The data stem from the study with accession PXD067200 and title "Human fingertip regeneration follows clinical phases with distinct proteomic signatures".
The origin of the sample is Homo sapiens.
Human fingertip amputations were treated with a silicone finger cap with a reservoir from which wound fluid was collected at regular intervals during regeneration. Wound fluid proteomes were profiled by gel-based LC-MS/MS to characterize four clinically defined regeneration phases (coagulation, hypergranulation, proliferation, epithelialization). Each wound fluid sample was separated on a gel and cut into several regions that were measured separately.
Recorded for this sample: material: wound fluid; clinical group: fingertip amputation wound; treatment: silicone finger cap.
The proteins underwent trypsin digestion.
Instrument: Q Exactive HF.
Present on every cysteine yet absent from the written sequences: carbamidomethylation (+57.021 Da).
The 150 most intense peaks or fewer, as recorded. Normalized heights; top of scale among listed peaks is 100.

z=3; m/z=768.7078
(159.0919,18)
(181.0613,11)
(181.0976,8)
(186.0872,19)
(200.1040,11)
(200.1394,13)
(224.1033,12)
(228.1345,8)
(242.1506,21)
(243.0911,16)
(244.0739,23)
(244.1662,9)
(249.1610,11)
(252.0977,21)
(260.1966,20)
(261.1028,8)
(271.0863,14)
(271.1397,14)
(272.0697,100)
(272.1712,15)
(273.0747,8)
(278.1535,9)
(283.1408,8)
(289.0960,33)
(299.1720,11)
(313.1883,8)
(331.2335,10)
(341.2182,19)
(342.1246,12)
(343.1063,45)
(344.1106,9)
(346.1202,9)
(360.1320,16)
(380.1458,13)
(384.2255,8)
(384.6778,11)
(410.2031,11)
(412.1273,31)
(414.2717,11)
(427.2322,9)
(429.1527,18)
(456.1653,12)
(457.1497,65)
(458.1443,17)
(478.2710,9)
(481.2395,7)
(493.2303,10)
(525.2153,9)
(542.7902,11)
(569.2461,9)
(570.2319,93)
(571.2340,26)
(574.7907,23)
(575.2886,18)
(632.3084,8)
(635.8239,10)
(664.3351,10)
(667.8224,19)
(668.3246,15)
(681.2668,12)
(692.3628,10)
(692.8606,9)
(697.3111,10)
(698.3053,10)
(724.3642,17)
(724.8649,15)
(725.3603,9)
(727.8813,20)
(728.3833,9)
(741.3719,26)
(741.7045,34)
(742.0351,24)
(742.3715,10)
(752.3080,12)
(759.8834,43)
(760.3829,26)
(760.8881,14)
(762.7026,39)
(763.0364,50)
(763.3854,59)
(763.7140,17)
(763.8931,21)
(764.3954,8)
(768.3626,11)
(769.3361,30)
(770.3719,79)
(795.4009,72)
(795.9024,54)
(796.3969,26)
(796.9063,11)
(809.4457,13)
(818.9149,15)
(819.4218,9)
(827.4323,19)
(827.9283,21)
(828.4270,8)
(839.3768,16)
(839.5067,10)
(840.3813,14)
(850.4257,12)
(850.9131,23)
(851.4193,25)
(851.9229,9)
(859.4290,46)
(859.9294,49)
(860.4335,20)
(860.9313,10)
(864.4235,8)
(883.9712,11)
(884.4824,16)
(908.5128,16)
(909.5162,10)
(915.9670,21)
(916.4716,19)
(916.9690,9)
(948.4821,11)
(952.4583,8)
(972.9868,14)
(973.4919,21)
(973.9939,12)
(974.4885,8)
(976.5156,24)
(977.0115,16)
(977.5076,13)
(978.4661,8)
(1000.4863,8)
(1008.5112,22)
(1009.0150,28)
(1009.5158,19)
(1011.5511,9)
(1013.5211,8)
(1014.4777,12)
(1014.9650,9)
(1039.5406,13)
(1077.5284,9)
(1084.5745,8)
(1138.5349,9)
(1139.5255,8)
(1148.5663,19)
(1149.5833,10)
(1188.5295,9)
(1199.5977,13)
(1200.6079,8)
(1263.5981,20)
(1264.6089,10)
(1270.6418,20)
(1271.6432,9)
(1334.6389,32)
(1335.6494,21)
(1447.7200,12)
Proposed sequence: QCANLQAAIADAEQRGEM(+15.99)ALK
Estimated confidence: almost certain
Other candidates: none
Monoisotopic mass: 2303.0998 Da
Precursor error: +0.8 ppm
Bonds covered: 16 of 20
Observed mass: 2303.102 Da
Annotated peaks: 186.09 int(AN), 200.10 int(QA), 200.14 int(NL-CO), 228.13 int(NL), 242.15 int(LQ), 260.20 y2, 261.10 a2, 271.09 b2-H2O, 271.14 int(QAA), 272.07 b2-NH3, 273.07 b2-NH3+i, 289.10 b2, 299.17 int(ANL), 313.19 int(LQA), 331.23 y3, 342.12 b3-H2O, 343.11 b3-NH3, 344.11 b3-NH3+i, 346.12 int(CAN), 360.13 b3, 384.23 int(LQAA), 414.27 y4-CH4SO, 427.23 int(ANLQ), 456.17 b4-H2O, 457.15 b4-NH3, 478.27 y4, 542.79 y10-CH4SO^2, 569.25 b5-H2O, 570.23 b5-NH3, 571.23 b5-NH3+i, 574.79 y10^2, 575.29 y10^2+i, 632.31 y11^2, 635.82 y12-CH4SO^2, 664.34 y6, 667.82 y12^2, 668.32 y12^2+i, 692.36 y13-CH4SO^2, 692.86 y13-CH4SO^2+i, 697.31 b6-H2O, 724.36 y13^2, 724.86 y13^2+i, 725.36 y13^2+2i, 727.88 y14-CH4SO^2, 728.38 y14-CH4SO^2+i, 759.88 y14^2, 760.38 y14^2+i, 760.89 y14^2+2i, 762.70 precursor-H2O^3, 763.04 precursor-H2O^3+i, 795.40 y15^2, 795.90 y15^2+i, 796.40 y15^2+2i, 827.43 y16-CH4SO^2, 827.93 y16-CH4SO^2+i, 828.43 y16-CH4SO^2+2i, 839.38 b8-H2O, 840.38 b8-H2O+i, 850.43 y16-H2O^2, 850.91 y16-NH3^2, 851.42 y16-NH3^2+i, 851.92 y16-NH3^2+2i, 859.43 y16^2, 859.93 y16^2+i, 860.43 y16^2+2i, 860.93 y16^2+3i, 883.97 y17-CH4SO^2, 915.97 y17^2, 916.47 y17^2+i, 916.97 y17^2+2i, 948.48 y8, 952.46 b9-H2O, 972.99 y18^2, 973.49 y18^2+i, 973.99 y18^2+2i, 974.49 y18^2+3i, 976.52 y19-CH4SO^2, 977.01 y19-CH4SO^2+i, 977.51 y19-CH4SO^2+2i, 1008.51 y19^2, 1009.02 y19^2+i, 1009.52 y19^2+2i, 1077.53 y9, 1084.57 y10-CH4SO, 1138.53 b11-H2O, 1148.57 y10, 1199.60 y11-CH4SO, 1200.61 y11-CH4SO+i, 1263.60 y11, 1264.61 y11+i, 1270.64 y12-CH4SO, 1271.64 y12-CH4SO+i, 1334.64 y12, 1335.65 y12+i, 1447.72 y13